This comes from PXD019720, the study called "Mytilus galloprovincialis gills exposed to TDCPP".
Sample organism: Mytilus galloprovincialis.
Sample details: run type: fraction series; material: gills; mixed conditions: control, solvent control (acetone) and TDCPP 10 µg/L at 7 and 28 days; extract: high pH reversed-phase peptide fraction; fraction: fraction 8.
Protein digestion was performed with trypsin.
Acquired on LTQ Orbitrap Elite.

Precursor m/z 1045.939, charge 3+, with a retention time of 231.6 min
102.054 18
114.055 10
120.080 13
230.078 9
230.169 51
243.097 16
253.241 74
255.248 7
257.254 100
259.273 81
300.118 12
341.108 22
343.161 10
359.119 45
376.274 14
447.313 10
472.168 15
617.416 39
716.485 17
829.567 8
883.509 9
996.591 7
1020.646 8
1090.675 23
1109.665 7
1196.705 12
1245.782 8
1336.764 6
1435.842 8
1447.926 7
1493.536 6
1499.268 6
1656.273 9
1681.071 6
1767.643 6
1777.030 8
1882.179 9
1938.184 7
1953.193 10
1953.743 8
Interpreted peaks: y1 +K(+229.16) (376.274) | y2 +A (447.313) | y4 +GL (617.416) | y5 +V (716.485) | y6 +L (829.567) | y8 +FN (1090.675) | y9 +K(+229.16) (1447.926) | b1 +(+42.01)-A (114.055) | b2 +E (243.097) | b3 +G (300.118) | b5 +GD (472.168) | internal GGD (230.078) | internal DIN (343.161) | internal EGGD (359.119) | imm E (102.054) | imm F (120.080) | tag ion (230.169)
Proposed sequence: (+42.01)-AEGGDINDVIASFK(+229.16)K(+229.16)FNLVGLAK(+229.16)
Confidence: 99%
PTMs: acetylation on the N-terminus, a TMT 6/10/11-plex tag on K14, a TMT 6/10/11-plex tag on K15 and a TMT 6/10/11-plex tag on K23 | Formula: C135[13C]12H238N31[15N]3O40 | Theoretical neutral mass: 3134.7948 Da | Backbone bonds with an ion: 11 of 22 | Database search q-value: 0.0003 | Protein: Tubulin polymerization-promoting protein family member 3 (MGAL_10B070910, A0A8B6EIH5) | Species: Mytilus galloprovincialis | Measured neutral mass: 3134.795 Da | Order not fixed by the main ion series: G4-D5, I6-K14, F16-N17, G20-L21